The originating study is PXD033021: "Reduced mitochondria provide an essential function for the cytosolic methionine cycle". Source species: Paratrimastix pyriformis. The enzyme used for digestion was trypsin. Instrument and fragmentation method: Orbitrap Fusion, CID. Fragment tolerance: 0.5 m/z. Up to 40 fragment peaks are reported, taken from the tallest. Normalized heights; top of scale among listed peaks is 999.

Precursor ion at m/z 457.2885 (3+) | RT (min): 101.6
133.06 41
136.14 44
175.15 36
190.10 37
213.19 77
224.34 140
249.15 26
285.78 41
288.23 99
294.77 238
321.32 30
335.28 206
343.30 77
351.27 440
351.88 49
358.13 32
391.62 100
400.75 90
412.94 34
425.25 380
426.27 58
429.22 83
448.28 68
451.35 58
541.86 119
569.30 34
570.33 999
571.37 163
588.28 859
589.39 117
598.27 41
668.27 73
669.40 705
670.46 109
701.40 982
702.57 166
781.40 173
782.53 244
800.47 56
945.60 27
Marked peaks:
- 175.15: y1
- 288.23: y2
- 425.25: y3
- 213.19: y3++
- 588.28: y4
- 294.77: y4++
- 701.40: y5
- 351.27: y5++
- 800.47: y6
- 400.75: y6++
- 343.30: b1
- 570.33: b3
- 669.40: b4
- 335.28: b4++
- 782.53: b5
- 391.62: b5++
- 945.60: b6
- 541.86: b7++
- 598.27: b8++
- 448.28: y7-H2O++
- 429.22: a2
- 451.35: p-H2O+++
- 136.14: immonium Y
- 426.27: y3 isotope
- 571.37: b3 isotope
- 589.39: y4 isotope
- 670.46: b4 isotope
- 702.57: y5 isotope
Ranking:
  [+229.1629]-LNLVIYHLR (confidence 99%)
Modifications: a TMT 6/10/11-plex tag on the N-terminus
Precursor error: -0.6 ppm
Intensity explained: 90%
Cleavages seen: 7 of 8
Protein match: Intraflagellar transport protein 56 (PAPYR_3056, A0ABQ8URU3)
Observed mass: 1368.844 Da